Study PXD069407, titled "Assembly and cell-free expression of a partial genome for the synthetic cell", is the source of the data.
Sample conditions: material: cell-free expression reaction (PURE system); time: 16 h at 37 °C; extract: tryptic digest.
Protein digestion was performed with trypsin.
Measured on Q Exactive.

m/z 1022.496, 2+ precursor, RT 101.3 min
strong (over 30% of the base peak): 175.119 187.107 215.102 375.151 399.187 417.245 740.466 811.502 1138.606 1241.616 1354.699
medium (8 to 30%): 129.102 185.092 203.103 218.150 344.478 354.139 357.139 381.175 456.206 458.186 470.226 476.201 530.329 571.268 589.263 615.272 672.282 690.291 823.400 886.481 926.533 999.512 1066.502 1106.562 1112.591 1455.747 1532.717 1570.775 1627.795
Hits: {"DVTTGDTLCDPDAPIILER": "99%"}
Calculated monoisotopic mass: 2042.9830 Da
Bond coverage: 13 of 18
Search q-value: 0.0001
Precursor neutral mass: 2042.977 Da
Order not shown by the fragments: D1-V2, D10-P11, P14-I15, L17-E18
Fragment assignments: y1 (175.119) | y3 (417.245) | y4 (530.329) | y6 (740.466) | y7 (811.502) | y8 (926.533) | y10 (1138.606) | y11 (1241.616) | y12 (1354.699) | y13 (1455.747) | y14 (1570.775) | y15 (1627.795) | b2 (215.102) | b7 (690.291) | b4-18 (399.187) | b5-18 (456.206) | b7-18 (672.282) | a2 (187.107) | int TT-18 (185.092) | int TT (203.103) | int TTGD (375.151) | int PDAP (381.175)